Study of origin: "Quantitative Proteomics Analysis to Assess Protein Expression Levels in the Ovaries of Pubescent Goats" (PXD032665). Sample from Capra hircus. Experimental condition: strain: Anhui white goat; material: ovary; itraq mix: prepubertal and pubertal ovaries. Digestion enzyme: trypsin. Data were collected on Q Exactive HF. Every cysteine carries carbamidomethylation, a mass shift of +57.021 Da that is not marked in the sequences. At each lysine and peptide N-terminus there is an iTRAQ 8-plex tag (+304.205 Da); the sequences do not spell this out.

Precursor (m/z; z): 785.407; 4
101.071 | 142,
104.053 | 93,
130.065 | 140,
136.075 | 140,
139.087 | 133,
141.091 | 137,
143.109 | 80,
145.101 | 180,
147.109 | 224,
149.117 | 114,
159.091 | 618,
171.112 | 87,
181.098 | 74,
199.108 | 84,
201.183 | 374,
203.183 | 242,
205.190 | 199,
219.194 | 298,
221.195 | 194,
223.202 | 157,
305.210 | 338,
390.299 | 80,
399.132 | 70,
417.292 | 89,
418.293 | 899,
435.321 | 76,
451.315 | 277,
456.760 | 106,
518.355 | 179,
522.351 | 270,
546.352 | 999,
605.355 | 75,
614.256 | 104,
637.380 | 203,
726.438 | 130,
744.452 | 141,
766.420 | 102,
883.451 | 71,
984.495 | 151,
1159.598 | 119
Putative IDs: {"LQPTWNDLGDKYN[Deamidated]SMEDAK": 0.75, "LQPTWNDLGDKYNSMEDAK via the M+1 peak": 0.15}
A deamidated peptide is hard to tell from a heavier isotope of the unmodified one.
Observed mass: 3137.599 Da
Interpreted peaks (top candidate): imm. Q 101.07 | imm. M 104.05 | imm. Y 136.08 | imm. W 159.09 | LG internal 171.11 | PT-H2O internal 181.10 | PT internal 199.11 | intact tag 305.21 | a1 390.30 | b1 418.29 | y1 451.32 | a2 518.36 | y2 522.35 | b2 546.35 | GDK internal 605.36 | PTWND internal 614.26 | y3 637.38 | b4-H2O 726.44 | b4 744.45 | y4 766.42 | y6 984.50 | b7 1159.60